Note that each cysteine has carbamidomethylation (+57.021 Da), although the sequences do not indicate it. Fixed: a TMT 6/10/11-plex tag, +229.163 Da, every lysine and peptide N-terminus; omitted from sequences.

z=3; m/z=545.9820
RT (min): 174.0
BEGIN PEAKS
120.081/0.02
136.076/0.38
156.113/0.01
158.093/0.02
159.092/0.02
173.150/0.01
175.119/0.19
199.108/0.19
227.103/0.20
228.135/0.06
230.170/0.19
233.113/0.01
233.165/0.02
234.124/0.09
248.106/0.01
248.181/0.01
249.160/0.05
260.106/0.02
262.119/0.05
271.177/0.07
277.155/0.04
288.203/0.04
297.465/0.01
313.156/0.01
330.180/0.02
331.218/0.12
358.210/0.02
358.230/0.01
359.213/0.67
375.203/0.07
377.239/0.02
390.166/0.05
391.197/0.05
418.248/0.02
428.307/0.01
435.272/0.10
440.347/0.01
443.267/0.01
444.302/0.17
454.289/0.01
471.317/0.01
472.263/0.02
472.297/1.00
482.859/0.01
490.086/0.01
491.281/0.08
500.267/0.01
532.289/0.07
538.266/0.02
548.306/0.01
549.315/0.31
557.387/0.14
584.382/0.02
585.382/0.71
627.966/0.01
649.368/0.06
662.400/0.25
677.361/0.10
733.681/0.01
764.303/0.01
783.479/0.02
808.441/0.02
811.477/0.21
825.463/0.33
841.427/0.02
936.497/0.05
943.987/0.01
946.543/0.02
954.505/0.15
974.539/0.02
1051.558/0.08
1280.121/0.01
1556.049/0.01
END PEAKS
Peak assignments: 120.081 [imm. F], 136.076 [imm. Y], 158.093 [y1-NH3], 175.119 [y1], 199.108 [int(PE-CO)], 227.103 [int(PE)], 228.135 [int(LN)], 230.170 [whole tag], 234.124 [int(NF-CO)], 249.160 [int(YL-CO)], 262.119 [int(NF)], 271.177 [y2-NH3], 277.155 [int(YL)], 288.203 [y2], 331.218 [a1], 359.213 [b1], 375.203 [int(LNF)], 390.166 [int(PEY)], 391.197 [int(YLN)], 418.248 [y3-NH3], 435.272 [y3], 444.302 [a2], 454.289 [b2-H2O], 472.297 [b2], 532.289 [y4-NH3], 538.266 [int(YLNF)], 549.315 [y4], 557.387 [a3], 585.382 [b3], 662.400 [y5], 783.479 [a5], 808.441 [y6-NH3], 811.477 [b5], 825.463 [y6], 936.497 [y7-H2O], 946.543 [a6], 954.505 [y7], 974.539 [b6], 1051.558 [y8]
Candidate sequences:
- ELIPEYLNFIR (prob. 99%)
Precursor mass error: +0.4 ppm; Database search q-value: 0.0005; Measured neutral mass: 1634.924 Da; Specificity: one end was not made by the enzyme; Residues whose order the peaks leave open: none

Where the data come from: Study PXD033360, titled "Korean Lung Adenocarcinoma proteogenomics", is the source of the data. Source species: Homo sapiens. Sample conditions: material: lung tissue; clinical group: never-smoker lung adenocarcinoma without EGFR or ALK alteration; extract: tryptic peptides, high-pH reversed-phase fraction, global proteome; fraction: 10. Cleavage enzyme: trypsin. Instrument used: Q Exactive. Fragmentation used: HCD.